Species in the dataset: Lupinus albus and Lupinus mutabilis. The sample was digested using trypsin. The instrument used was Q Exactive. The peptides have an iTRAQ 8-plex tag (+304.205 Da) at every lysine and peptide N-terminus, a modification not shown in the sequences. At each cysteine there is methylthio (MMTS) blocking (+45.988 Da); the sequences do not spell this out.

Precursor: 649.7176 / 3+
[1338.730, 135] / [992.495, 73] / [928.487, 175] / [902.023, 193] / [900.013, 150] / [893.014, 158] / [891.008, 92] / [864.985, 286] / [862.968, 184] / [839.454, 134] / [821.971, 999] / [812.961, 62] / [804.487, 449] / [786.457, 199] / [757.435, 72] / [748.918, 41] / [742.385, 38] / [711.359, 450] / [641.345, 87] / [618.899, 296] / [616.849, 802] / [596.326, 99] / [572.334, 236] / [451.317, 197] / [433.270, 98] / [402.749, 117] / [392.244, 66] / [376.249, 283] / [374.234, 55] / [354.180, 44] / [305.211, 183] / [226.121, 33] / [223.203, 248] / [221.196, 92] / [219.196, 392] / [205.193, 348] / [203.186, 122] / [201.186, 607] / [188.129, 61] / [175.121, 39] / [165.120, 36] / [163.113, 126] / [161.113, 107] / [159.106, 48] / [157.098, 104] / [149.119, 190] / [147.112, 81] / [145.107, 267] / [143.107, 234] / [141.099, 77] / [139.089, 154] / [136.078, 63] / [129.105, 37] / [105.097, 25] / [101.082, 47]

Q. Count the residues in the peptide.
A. 10 residues in total.

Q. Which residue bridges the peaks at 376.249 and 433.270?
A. A difference of 57.021 is observed; it matches glycine (G), residue mass 57.021.

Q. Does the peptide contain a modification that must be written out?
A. No modifications to list.

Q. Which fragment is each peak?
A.
cleaved tag 305.211
b1 376.249
y5 2+ 402.749
b2 433.270
y1 451.317
b5 2+ 572.334
y6 2+ 618.899
b4 711.359
b9 2+ 748.918
y9 2+ 786.457
y5 804.487

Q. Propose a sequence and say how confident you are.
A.
1) AGYDKPGAQK, near certain, 99%

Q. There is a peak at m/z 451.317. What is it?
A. mz=451.317; ion=y1; description=the last residue (K), charge 1+

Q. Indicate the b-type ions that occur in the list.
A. b1, b2, b4, b5 and b9.

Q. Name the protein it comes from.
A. glycerophosphodiester phosphodiesterase (Lalb_Chr10g0107241, A0A6A4PYG1, Lupinus albus), residues 511 to 520; it is shared, with other genes numbering 2.

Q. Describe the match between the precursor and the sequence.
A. The m/z calculates to 649.7191, so the error is -2.2 ppm.